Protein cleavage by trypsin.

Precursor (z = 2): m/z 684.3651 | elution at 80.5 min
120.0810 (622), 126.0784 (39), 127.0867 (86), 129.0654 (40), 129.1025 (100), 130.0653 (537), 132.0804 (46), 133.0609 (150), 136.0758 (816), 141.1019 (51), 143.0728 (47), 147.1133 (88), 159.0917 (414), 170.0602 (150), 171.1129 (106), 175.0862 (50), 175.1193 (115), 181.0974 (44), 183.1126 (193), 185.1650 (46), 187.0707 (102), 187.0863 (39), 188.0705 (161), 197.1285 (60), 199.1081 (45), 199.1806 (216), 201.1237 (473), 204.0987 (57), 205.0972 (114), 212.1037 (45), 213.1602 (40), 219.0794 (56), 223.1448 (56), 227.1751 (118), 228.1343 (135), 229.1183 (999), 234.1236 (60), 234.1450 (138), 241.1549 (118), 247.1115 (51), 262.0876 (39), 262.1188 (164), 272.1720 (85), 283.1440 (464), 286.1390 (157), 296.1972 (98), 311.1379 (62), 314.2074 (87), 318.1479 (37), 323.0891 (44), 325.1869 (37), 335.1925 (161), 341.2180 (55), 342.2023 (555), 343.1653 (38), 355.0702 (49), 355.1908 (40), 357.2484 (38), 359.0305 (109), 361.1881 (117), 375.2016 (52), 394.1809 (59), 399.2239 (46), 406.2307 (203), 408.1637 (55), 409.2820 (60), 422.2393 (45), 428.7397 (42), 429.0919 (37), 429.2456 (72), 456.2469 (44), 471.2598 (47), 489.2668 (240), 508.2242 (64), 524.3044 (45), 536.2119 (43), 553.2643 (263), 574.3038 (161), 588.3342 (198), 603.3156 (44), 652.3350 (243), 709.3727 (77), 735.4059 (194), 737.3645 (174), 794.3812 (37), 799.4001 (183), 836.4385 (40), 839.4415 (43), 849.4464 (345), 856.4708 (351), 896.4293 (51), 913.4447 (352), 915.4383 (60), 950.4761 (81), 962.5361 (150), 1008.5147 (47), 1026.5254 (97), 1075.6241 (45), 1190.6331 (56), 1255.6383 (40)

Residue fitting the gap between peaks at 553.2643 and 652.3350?
It works out to 99.0707, which fits valine (V) (residue mass 99.0684).

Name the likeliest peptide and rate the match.
IDLLNFVM[Oxidation]ATSK
Certainty: high

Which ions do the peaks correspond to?
120.08 [imm(F)], 129.10 [y1-18], 147.11 [y1], 201.12 [a2], 229.12 [b2], 234.15 [y2], 314.21 [a3], 318.15 [VM[Oxidation]A internal], 335.19 [y3], 341.22 [LLN internal], 342.20 [b3], 361.19 [NFV internal], 375.20 [LNF internal], 394.18 [FVM[Oxidation] internal], 406.23 [y4], 456.25 [DLLN internal], 489.27 [y5-64], 508.22 [NFVM[Oxidation] internal], 553.26 [y5], 588.33 [y6-64], 652.34 [y6], 735.41 [y7-64], 799.40 [y7], 849.45 [y8-64], 913.44 [y8], 962.54 [y9-64], 1008.51 [y9-18], 1026.53 [y9]

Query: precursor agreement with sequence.
That is an error of -0.7 ppm, since the calculated m/z is 684.3656.

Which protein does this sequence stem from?
Cystathionine beta-synthase (PTSG_07374, F2UII3, Salpingoeca rosetta), residues 506 to 517.

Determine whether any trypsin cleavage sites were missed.
No.

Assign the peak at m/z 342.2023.
For m/z 342.2023, the assignment is b3: the first 3 residues (IDL), charge 1+.